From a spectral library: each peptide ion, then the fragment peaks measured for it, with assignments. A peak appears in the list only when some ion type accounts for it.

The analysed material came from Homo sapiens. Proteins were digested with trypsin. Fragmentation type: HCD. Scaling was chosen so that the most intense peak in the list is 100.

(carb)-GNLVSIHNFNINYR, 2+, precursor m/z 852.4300
120.081 18.3 <Imm-F>; 136.076 42.4 <Imm-Y>; 175.120 33.0 <y1>; 215.078 91.4 <b2>; 300.167 53.2 <a3>
328.162 100.0 <b3>; 414.234 17.5 <internal NLVS>; 427.229 7.2 <b4>; 452.227 16.9 <y3>; 496.253 7.2 <b5-H2O>
539.266 17.4 <y8^2>; 826.425 21.5 <y6>; 940.466 48.5 <y7>; 1077.521 63.1 <y8>; 1190.601 8.6 <y9>
1260.630 8.8 <y10-NH3>; 1277.638 74.3 <y10>; 1376.717 17.9 <y11>
Probability correct: 90%

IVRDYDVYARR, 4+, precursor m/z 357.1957
136.076 7.5 <Imm-Y>; 175.119 8.8 <y1>; 185.165 3.7 <a2>; 283.164 4.7 <y4^2>; 332.699 35.9 <y5^2>
390.211 4.6 <y6^2>; 402.258 3.0 <y3>; 405.207 14.3 <y9^3>; 438.230 100.0 <y10^3>; 471.744 3.8 <y7^2>
548.293 3.5 <y4-NH3>
Probability correct: 99%

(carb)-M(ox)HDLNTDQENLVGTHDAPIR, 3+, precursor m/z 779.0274
253.093 7.5 <internal HD>; 328.107 9.8 <b2>; 354.691 14.2 <y6^2>; 385.255 13.3 <y3>; 433.726 17.8 <y8^2>
443.132 16.4 <b3>; 456.291 35.1 <y4>; 483.260 17.5 <y9^2>; 539.803 8.0 <y10^2>; 556.217 14.0 <b4>
571.317 18.6 <y5>; 596.823 9.5 <y11^2>; 670.258 11.4 <b5>; 677.271 8.6 <b11-NH3^2>; 685.782 15.5 <b11^2>
708.376 20.0 <y6>; 715.680 41.9 <y19^3>; 725.373 7.6 <y13^2>; 757.694 24.4 <precursor-CH4SO^3>; 773.353 52.3 <precursor-NH3^3>
809.424 13.6 <y7>; 833.411 9.1 <y15^2>; 866.445 100.0 <y8>; 886.329 11.3 <b7>; 890.432 15.4 <y16^2>
946.972 12.7 <y17^2>; 965.513 53.8 <y9>; 1004.486 15.3 <y18^2>; 1014.389 7.9 <b8>; 1078.600 9.0 <y10>
1192.639 11.1 <y11>; 1257.478 13.4 <b10>
Probability correct: 99%